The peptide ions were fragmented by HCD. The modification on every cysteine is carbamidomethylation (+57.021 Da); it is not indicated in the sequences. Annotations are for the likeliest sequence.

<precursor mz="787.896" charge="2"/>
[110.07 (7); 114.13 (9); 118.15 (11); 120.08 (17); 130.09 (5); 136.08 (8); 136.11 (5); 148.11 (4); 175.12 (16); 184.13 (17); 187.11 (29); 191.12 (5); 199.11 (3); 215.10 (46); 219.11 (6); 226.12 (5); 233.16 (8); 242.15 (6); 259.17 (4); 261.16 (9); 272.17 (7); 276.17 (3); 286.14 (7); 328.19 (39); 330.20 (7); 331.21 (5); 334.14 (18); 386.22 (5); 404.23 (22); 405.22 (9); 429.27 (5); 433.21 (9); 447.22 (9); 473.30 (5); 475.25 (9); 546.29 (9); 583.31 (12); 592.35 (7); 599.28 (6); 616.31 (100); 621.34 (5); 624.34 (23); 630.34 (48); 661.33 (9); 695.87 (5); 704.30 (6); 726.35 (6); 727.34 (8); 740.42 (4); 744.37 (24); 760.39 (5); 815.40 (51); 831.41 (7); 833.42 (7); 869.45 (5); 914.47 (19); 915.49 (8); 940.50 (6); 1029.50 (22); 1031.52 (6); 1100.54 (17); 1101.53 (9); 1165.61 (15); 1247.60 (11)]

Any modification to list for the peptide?
No modifications to list.

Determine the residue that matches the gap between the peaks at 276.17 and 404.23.
Here the gap is 128.06, a match for glutamine (Q) with its residue mass of 128.06.

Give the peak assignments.
ion	m/z
Imm-F	120.08
y1	175.12
a2	187.11
FA-CO internal	191.12
b2	215.10
FA internal	219.11
QP internal	226.12
IF-CO internal	233.16
IF internal	261.16
y2	276.17
ADV internal	286.14
b3	328.19
FAD internal	334.14
y3-H2O	386.22
y3	404.23
FADV internal	433.21
b4	475.25
b5	546.29
y5-NH3	599.28
y5	616.31
b6	661.33
y6-H2O	726.35
y6-NH3	727.34
y6	744.37
b7	760.39
y7	815.40
y8	914.47
y9	1029.50
y10	1100.54
y11	1247.60

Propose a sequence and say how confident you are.
DVIFADVAQPDQTR, 0.99

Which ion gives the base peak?
m/z 616.31, ion y5, the last 5 residues (PDQTR), charge 1+.